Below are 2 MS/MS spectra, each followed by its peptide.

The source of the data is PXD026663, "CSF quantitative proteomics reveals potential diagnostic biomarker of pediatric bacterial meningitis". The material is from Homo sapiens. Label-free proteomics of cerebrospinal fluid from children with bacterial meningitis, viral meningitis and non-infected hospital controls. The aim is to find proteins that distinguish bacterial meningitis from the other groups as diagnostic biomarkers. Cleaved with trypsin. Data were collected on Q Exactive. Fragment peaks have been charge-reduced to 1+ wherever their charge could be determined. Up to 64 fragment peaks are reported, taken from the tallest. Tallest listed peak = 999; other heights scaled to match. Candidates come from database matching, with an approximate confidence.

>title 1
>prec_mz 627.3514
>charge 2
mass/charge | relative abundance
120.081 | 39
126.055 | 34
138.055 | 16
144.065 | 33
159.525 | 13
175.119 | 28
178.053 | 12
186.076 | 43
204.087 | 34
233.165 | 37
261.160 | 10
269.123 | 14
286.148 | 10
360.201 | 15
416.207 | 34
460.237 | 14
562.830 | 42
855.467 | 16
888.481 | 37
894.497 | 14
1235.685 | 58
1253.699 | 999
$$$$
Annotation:
1253.699  precursor
562.830  y10 2+
175.119  y1
855.467  y8
360.201  y3
894.497  b8
269.123  b2-NH3
286.148  b2
Candidates, best first:
1. ERLGPLVEQGR, very likely, 90%
Elemental formula: C53H92N18O17 | Precursor error: -0.4 ppm | Observed mass: 1252.688 Da

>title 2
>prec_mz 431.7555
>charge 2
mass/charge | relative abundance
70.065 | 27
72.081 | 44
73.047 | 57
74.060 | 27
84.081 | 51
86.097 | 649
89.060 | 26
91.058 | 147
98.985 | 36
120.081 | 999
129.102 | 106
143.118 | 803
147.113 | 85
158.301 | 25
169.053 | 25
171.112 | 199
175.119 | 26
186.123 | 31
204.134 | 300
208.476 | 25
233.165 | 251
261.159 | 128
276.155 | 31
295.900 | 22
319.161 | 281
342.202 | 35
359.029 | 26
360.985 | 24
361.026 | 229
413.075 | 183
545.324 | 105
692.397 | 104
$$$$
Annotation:
120.081  Imm-F
143.118  a2
86.097  Imm-L/I
204.134  y2
319.161  y3
233.165  int(LF-CO)
171.112  b2
261.159  int(LF)
129.102  y1-H2O
545.324  y5
692.397  y6
147.113  y1
84.081  Imm-K-NH3
342.202  int(IID)
186.123  y2-H2O
Candidates, best first:
1. GLFIIDGK, very likely, 85%
Elemental formula: C41H67N9O11 | Precursor error: +0.5 ppm | Observed mass: 861.496 Da